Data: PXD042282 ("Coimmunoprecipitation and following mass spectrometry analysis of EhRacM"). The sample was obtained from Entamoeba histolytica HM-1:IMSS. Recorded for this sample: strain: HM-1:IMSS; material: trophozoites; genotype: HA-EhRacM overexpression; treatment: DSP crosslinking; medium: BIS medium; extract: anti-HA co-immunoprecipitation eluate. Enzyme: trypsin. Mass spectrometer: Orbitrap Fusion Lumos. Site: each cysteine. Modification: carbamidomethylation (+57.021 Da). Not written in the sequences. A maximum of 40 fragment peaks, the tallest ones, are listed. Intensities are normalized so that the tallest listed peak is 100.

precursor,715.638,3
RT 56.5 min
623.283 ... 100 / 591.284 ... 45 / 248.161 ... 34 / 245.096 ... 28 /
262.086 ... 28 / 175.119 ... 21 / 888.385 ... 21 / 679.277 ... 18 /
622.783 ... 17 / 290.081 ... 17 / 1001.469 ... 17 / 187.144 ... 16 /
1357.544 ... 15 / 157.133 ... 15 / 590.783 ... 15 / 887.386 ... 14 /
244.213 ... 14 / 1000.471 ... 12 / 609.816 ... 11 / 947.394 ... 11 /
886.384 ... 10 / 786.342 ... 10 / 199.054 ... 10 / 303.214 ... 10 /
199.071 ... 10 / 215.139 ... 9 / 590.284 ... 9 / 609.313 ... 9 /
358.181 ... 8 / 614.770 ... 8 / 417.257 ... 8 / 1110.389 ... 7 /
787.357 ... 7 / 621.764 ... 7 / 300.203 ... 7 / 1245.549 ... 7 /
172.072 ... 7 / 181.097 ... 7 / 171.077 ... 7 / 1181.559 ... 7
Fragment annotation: 248.161 y2, 262.086 a2, 679.277 y11++, 290.081 b2, 1357.544 y11, 947.394 y7, 786.342 y13++, 787.357 y6, 621.764 y10++
Possible identities:
1) CENGLTLN(deam)GTHCYNFDTK	90%
Matched intensity: 23%
Bonds covered: 7 of 17
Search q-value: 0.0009
Taxon: Entamoeba histolytica
Residues whose order the peaks leave open: C1-E2, N3-L5, T6-L7, G9-H11, Y13-D16, T17-K18